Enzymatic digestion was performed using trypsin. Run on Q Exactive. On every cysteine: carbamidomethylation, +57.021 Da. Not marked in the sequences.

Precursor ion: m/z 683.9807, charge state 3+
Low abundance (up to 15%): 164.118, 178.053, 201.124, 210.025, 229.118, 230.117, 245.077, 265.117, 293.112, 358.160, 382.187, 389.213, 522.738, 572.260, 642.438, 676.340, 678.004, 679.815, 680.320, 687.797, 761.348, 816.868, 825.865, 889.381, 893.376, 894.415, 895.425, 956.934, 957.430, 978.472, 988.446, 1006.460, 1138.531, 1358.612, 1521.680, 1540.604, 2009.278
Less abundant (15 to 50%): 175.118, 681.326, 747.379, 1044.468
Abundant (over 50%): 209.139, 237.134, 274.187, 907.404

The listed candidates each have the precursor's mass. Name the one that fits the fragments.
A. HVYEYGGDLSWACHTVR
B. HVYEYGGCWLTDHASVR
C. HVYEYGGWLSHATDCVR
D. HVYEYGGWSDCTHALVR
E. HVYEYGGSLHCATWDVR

Best fit: E
Matched b and y fragment ions: 10 for A, 10 for B, 10 for C, 10 for D and 19 for E.

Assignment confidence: 99%
Ions assigned:
175.118  y(1)+
274.187  y(2)+
389.213  y(3)+
676.340  y(5)+
747.379  y(6)+
907.404  y(7)+
1044.468  y(8)+
522.738  y(8)++
1358.612  y(12)+
679.815  y(12)++
1521.680  y(13)+
761.348  y(13)++
825.865  y(14)++
956.934  y(16)++
237.134  b(2)+
893.376  b(8)+
1006.460  b(9)+
572.260  b(10)++
687.797  b(12)++
816.868  y(14)-H2O++
382.187  b(3)-H2O+
988.446  b(9)-H2O+
209.139  a(2)+
978.472  a(9)+
201.124  internal SL
265.117  internal YE-CO
293.112  internal YE
680.320  y(12)++ M+1
957.430  y(16)++ M+1